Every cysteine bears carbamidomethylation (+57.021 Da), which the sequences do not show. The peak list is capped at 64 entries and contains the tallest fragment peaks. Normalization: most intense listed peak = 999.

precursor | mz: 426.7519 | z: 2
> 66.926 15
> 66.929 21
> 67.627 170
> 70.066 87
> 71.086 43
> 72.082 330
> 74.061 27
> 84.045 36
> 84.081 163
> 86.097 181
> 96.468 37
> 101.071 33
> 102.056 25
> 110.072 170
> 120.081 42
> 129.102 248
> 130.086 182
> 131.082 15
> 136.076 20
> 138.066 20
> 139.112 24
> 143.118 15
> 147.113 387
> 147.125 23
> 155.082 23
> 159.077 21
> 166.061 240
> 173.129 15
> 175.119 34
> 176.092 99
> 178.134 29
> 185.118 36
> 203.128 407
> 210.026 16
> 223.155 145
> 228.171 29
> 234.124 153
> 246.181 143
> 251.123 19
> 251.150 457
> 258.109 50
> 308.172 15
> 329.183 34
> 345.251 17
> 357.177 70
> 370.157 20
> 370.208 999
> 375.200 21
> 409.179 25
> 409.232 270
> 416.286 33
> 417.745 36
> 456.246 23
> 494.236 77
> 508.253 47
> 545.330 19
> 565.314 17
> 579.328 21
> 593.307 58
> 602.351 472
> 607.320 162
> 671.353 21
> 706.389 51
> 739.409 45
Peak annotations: y(1) 147.113; y(2) 246.181; y(3) 345.251; y(4) 416.286; y(5) 545.330; y(6) 602.351; y(7) 739.409; y(7)(2+) 370.208; b(2) 251.150; b(3) 308.172; b(5) 508.253; b(6) 607.320; b(7) 706.389; y(1)-18 129.102; y(1)-17 130.086; y(2)-18 228.171; a(2) 223.155; a(6) 579.328; p-18(2+) 417.745; internal GEA 258.109; internal GEAV 357.177; imm(V) 72.082; imm(E-18) 84.045; imm(K-17) 84.081; imm(L/I) 86.097; imm(E) 102.056; imm(H) 110.072
Possible identities:
  LHGEAVVK 0.99
PTMs: none
Molecular formula: C38H65N11O11
Precursor mass error: +3.2 ppm
Bond coverage: 7 of 7
Residues the ladder does not order: none

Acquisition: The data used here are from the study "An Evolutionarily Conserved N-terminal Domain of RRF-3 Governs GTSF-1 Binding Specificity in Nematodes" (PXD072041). Species in the dataset: Caenorhabditis briggsae and Pristionchus pacificus. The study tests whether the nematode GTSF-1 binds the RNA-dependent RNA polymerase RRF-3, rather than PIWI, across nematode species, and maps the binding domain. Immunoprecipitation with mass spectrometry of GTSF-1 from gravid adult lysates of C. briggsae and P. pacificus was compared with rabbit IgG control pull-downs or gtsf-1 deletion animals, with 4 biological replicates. Sample conditions: material: whole animals (gravid adults); genotype: wild type; treatment: IgG control (rabbit IgG); time: adult; extract: immunoprecipitation. For digestion, trypsin was used. The spectra come from Q Exactive Plus, and fragmentation was by HCD.